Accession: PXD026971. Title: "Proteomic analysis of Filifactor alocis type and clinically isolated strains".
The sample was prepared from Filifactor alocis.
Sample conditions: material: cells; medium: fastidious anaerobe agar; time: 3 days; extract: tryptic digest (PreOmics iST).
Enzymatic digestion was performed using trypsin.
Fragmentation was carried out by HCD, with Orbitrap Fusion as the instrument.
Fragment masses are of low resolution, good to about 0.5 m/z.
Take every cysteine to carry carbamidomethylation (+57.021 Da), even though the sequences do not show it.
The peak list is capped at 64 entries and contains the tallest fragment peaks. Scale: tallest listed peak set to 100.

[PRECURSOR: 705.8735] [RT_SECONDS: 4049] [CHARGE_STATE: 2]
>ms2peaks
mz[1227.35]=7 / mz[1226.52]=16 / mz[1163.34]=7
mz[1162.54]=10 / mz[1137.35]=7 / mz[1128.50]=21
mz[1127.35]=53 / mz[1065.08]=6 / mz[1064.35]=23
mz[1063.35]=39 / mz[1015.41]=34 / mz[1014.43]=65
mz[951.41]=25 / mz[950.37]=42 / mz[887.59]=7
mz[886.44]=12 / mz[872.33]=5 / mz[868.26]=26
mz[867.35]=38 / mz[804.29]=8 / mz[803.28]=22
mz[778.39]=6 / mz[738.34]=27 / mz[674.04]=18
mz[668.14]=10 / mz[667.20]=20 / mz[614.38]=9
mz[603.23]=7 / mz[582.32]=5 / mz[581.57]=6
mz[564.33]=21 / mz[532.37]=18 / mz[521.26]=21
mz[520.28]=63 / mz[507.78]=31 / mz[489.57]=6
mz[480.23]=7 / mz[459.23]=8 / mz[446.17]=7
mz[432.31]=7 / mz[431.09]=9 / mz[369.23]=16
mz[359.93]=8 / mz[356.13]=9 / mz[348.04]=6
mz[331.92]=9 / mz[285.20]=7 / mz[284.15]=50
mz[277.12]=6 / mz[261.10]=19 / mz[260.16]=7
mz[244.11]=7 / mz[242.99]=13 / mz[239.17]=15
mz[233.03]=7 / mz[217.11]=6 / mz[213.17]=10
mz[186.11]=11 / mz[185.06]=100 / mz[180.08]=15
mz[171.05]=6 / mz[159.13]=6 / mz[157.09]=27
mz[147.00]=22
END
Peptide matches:
1. IAVLM(ox)EAM(ox)PYIK (99%)
Calculated mass: 1409.7298 Da
Precursor mass error: +1.8 ppm
Bonds covered: 9 of 11
Organism: Filifactor alocis
Observed mass: 1409.732 Da
Assigned peaks: y1 at 147.00, a2 at 157.09, b2 at 185.06, y2 at 260.16, b3 at 284.15, a4 at 369.23, y8(2+) at 507.78, y4 at 520.28, y4 M+1 at 521.26, y9(2+) at 564.33, y5 at 667.20, y5 M+1 at 668.14, y6 at 738.34, y7 at 867.35, y7 M+1 at 868.26, y8 at 1014.43, y8 M+1 at 1015.41, y9 at 1127.35, y9 M+1 at 1128.50, y10 at 1226.52, y10 M+1 at 1227.35